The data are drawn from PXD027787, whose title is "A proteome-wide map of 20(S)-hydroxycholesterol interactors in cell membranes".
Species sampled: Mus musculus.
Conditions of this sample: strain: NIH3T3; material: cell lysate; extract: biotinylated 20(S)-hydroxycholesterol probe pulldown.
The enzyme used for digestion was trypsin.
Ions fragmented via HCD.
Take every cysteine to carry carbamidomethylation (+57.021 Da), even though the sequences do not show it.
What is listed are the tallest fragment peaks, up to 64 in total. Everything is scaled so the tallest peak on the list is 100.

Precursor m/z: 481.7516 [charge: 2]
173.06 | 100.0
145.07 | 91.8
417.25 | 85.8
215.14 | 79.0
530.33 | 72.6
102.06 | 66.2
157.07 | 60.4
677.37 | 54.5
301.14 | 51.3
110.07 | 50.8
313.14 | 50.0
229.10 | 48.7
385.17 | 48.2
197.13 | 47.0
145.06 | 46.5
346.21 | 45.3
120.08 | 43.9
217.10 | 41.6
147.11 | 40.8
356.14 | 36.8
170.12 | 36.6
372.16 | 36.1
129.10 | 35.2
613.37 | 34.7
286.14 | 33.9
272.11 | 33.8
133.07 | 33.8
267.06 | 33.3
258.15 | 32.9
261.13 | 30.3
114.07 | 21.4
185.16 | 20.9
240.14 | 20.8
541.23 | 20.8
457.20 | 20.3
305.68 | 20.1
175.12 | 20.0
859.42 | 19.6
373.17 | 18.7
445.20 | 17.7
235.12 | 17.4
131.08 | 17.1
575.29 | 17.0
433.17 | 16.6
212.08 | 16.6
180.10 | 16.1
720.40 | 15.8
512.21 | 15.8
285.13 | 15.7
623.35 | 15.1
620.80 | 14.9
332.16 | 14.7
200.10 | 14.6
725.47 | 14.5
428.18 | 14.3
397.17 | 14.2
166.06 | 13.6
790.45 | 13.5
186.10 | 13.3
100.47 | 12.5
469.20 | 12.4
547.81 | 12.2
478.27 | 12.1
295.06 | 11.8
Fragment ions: 173.06 b1 | 417.25 y4 | 530.33 y5 | 102.06 immonium E | 677.37 y6 | 145.06 a1 | 346.21 y3 | 147.11 y1 | 129.10 y1-H2O | 613.37 y6-CH4SO | 286.14 b2 | 258.15 a2 | 433.17 b3 | 332.16 M[Oxidation]IA internal | 790.45 y7
Assignment: [Carbamyl]-EIM[Oxidation]IAAQK, probability 90%
Formula: C40H71N11O14S
Theoretical neutral mass: 961.4903 Da
Cleavages seen: 6 of 7
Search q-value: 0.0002